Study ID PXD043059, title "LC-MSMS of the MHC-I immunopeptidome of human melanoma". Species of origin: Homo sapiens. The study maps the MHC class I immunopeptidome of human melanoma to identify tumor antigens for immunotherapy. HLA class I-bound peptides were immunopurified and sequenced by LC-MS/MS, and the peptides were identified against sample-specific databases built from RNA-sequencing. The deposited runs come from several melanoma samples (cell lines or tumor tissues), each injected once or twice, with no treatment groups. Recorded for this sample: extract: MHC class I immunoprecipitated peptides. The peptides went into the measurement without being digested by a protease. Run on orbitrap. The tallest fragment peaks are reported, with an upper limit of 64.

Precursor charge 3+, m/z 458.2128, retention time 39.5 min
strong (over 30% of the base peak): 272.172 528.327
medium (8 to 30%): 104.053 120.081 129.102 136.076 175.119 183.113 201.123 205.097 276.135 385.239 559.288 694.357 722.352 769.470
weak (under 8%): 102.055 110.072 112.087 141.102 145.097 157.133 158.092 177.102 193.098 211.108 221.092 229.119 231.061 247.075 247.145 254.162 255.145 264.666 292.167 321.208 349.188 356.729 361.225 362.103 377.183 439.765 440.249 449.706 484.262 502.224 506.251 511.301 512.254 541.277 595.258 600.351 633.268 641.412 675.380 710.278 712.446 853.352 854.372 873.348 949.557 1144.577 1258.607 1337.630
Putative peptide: EVYKGYMDDPR (confidence 0.99)
PTMs: none | Calculated mass: 1371.6129 Da | Backbone bonds with an ion: 6 of 10 | From protein: Transient receptor potential cation channel subfamily M member 2 (TRPM2, O94759) | Order not shown by the fragments: E1-V2, Y3-K4, G5-Y6
Assignments:
175.119: y1+
272.172: y2+
502.224: y4+
633.268: y5+
853.352: y7+
229.119: b2+
158.092: y1-NH3+
254.162: y2-H2O+
255.145: y2-NH3+
211.108: b2-H2O+
559.288: b5-H2O+
722.352: b6-H2O+
854.372: b7-NH3+
102.055: a1+
201.123: a2+
193.098: int GY-CO
221.092: int GY
231.061: int DD
247.075: int MD
292.167: int YK
349.188: int YKG
362.103: int MDD
512.254: int YKGY
104.053: immonium M
112.087: immonium R-NH3
136.076: immonium Y